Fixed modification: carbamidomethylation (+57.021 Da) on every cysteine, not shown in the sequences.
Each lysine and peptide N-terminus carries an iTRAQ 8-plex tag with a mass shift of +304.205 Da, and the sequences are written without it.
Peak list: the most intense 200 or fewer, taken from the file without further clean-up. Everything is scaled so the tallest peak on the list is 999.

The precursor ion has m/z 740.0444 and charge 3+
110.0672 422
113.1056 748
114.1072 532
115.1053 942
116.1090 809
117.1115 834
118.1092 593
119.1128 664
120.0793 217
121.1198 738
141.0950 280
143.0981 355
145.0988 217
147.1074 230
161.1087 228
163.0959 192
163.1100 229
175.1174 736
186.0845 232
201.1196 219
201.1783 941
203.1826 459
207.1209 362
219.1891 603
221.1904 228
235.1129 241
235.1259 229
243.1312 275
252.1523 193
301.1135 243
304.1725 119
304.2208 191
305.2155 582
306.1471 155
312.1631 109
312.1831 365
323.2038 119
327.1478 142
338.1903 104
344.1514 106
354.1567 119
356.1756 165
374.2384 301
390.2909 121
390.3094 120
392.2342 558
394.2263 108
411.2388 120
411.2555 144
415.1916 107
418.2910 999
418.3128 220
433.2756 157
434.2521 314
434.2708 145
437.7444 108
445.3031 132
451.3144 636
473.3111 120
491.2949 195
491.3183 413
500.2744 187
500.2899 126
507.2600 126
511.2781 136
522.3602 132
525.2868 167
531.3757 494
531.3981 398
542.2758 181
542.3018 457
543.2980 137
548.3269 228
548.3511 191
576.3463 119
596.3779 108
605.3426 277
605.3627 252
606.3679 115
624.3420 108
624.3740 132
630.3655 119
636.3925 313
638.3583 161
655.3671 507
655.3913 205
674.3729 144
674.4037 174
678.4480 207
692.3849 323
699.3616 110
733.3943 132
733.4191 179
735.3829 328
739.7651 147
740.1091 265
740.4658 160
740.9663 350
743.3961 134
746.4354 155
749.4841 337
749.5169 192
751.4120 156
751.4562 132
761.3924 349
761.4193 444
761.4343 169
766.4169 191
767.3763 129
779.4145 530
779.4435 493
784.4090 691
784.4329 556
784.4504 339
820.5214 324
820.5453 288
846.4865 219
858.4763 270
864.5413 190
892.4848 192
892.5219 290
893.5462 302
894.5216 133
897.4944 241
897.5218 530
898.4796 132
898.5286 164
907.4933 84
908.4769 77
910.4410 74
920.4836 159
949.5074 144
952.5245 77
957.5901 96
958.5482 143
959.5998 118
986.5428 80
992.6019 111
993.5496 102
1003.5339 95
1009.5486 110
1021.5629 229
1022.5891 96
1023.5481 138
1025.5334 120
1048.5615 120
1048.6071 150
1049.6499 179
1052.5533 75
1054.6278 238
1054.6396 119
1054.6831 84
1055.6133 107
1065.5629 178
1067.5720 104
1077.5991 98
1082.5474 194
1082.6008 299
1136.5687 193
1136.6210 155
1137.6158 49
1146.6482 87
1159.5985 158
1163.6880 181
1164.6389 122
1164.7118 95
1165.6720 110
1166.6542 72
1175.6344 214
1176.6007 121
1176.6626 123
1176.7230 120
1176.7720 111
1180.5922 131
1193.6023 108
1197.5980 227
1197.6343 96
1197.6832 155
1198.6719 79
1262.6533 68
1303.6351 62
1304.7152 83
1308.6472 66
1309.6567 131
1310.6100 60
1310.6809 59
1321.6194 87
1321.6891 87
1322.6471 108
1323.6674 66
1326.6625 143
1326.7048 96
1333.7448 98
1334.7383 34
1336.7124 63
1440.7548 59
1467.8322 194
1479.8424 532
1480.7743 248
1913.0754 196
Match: SVGGSSLEDGQIELMVHR (prob. 0.99)
PTMs: only the fixed ones; Precursor error: -11.4 ppm; Cleavages seen: 16 of 17; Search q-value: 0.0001; Observed mass: 2217.111 Da
Fragment matches:
* 115.1053 = reporter
* 117.1115 = reporter
* 116.1090 = reporter
* 113.1056 = reporter
* 121.1198 = reporter
* 175.1174 = y1
* 784.4090 = y6
* 119.1128 = reporter
* 118.1092 = reporter
* 114.1072 = reporter
* 779.4145 = b6
* 655.3671 = y5
* 761.4193 = b6-H2O
* 491.3183 = b2
* 312.1831 = y2
* 692.3849 = b5
* 605.3627 = b4
* 301.1135 = int DGQ
* 897.4944 = y7
* 1021.5629 = b8
* 548.3269 = b3
* 1197.5980 = y10
* 1136.5687 = b9
* 892.4848 = b7
* 766.4169 = y6-H2O
* 542.2758 = y4
* 1065.5629 = y9-NH3
* 674.3729 = b5-H2O
* 1326.6625 = y11
* 1180.5922 = y10-NH3
* 767.3763 = y6-NH3
* 411.2388 = y3
* 1025.5334 = y8
* 606.3679 = b4 isotope
* 1193.6023 = b10
* 993.5496 = a8
* 1003.5339 = b8-H2O
* 1308.6472 = y11-H2O
* 1303.6351 = b11-H2O

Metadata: The sample was obtained from Arachis hypogaea. The protease used was trypsin. Measurements were performed with TripleTOF 5600 as the instrument.